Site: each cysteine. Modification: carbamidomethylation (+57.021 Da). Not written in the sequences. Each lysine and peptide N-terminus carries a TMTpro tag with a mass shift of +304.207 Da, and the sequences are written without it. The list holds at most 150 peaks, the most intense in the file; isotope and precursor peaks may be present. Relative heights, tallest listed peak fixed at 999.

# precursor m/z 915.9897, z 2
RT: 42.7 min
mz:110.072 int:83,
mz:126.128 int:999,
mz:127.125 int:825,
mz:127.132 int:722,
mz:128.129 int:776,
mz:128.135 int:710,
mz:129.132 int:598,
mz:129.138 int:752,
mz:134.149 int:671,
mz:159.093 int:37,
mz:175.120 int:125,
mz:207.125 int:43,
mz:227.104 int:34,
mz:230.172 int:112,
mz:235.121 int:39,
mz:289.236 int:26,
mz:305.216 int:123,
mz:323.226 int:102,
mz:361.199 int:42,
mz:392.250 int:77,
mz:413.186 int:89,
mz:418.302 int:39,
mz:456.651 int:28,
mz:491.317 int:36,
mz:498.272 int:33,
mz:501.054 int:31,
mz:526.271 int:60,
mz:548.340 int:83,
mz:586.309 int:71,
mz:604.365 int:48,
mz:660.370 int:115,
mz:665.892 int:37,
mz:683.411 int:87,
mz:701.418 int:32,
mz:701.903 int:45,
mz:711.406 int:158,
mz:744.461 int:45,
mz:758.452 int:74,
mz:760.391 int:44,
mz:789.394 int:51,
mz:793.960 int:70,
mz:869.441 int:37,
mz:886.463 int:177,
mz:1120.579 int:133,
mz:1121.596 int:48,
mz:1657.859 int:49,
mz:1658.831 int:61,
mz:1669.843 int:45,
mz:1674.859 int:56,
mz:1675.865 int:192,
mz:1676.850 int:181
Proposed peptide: SVGYPHPEWIWR, very strong, 99%
Modified residues: only the fixed ones
Formula: C82[13C]7H124N20[15N]2O20
Theoretical neutral mass: 1829.9538 Da
Precursor error: +6.0 ppm
Intensity explained: 84%
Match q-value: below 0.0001
Protein: Neuroplastin (Nptn, P97300)
Position in protein: 260-271
Protein's organism: Mus musculus
Precursor neutral mass: 1829.965 Da
Peak annotations: 110.072 Imm-H, 126.128 reporter, 127.125 reporter, 127.132 reporter, 128.129 reporter, 128.135 reporter, 129.132 reporter, 129.138 reporter, 134.149 reporter, 159.093 Imm-W, 175.120 y(1), 207.125 int PH-CO, 227.104 int PE, 235.121 int PH, 305.216 cleaved tag, 361.199 y(2), 392.250 b(1), 413.186 int PEW, 491.317 b(2), 526.271 int PEWI, 548.340 b(3), 586.309 b(8)²⁺, 660.370 y(4), 683.411 a(4), 711.406 b(4), 869.441 y(6)-NH3, 886.463 y(6), 1120.579 y(8)

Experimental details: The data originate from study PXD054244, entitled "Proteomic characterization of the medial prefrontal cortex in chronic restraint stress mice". Taxon: Mus musculus. Sample conditions: material: medial prefrontal cortex. The proteins were cleaved with trypsin. The instrument used was Orbitrap Fusion Lumos.